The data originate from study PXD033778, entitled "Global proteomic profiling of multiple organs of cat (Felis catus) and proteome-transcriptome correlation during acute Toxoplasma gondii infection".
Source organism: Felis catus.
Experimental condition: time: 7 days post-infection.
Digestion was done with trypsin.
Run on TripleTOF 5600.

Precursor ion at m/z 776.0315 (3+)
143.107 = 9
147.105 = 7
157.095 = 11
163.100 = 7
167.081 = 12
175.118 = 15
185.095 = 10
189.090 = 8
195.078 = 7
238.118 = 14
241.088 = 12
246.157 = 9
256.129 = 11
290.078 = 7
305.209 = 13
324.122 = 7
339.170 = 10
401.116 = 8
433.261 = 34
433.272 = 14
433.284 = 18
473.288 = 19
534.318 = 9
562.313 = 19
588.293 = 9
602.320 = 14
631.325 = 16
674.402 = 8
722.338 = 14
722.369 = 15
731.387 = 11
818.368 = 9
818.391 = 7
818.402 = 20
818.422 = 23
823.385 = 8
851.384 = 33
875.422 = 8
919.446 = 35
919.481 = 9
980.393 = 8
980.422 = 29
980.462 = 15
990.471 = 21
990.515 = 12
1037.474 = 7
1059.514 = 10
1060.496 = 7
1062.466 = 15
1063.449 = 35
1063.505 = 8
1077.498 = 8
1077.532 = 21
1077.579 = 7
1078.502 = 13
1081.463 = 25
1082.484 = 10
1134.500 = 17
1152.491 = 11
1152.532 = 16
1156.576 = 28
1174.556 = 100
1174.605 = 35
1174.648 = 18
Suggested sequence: [iTRAQ8plex]-QEC[Carbamidomethyl]EETAPSATSEEQVAR
Assignment confidence: almost certain, 99%
Modified residues: an iTRAQ 8-plex tag on the N-terminus and carbamidomethylation on C3; Bonds covered: 15 of 17; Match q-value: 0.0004; Taxon: Felis catus; Measured neutral mass: 2325.073 Da
What each peak is:
143.107 = 9 "?"
147.105 = 7 "?"
157.095 = 11 "?"
163.100 = 7 "?"
167.081 = 12 "?"
175.118 = 15 "y1"
185.095 = 10 "?"
189.090 = 8 "?"
195.078 = 7 "?"
238.118 = 14 "int. APS-H2O"
241.088 = 12 "?"
246.157 = 9 "y2"
256.129 = 11 "int. APS"
290.078 = 7 "int. EC[Carbamidomethyl]"
305.209 = 13 "?"
324.122 = 7 "?"
339.170 = 10 "?"
401.116 = 8 "?"
433.261 = 34 "?"
433.272 = 14 "b1"
433.284 = 18 "?"
473.288 = 19 "y4"
534.318 = 9 "a2"
562.313 = 19 "b2"
588.293 = 9 "?"
602.320 = 14 "y5"
631.325 = 16 "?"
674.402 = 8 "?"
722.338 = 14 "b3"
722.369 = 15 "?"
731.387 = 11 "?"
818.368 = 9 "?"
818.391 = 7 "?"
818.402 = 20 "y7"
818.422 = 23 "?"
823.385 = 8 "a4"
851.384 = 33 "b4"
875.422 = 8 "?"
919.446 = 35 "y8"
919.481 = 9 "?"
980.393 = 8 "?"
980.422 = 29 "b5"
980.462 = 15 "?"
990.471 = 21 "y9"
990.515 = 12 "?"
1037.474 = 7 "?"
1059.514 = 10 "y10-H2O"
1060.496 = 7 "y10-NH3"
1062.466 = 15 "?"
1063.449 = 35 "b6-H2O"
1063.505 = 8 "?"
1077.498 = 8 "?"
1077.532 = 21 "y10"
1077.579 = 7 "?"
1078.502 = 13 "?"
1081.463 = 25 "b6"
1082.484 = 10 "?"
1134.500 = 17 "b7-H2O"
1152.491 = 11 "?"
1152.532 = 16 "b7"
1156.576 = 28 "y11-H2O"
1174.556 = 100 "y11"
1174.605 = 35 "?"
1174.648 = 18 "?"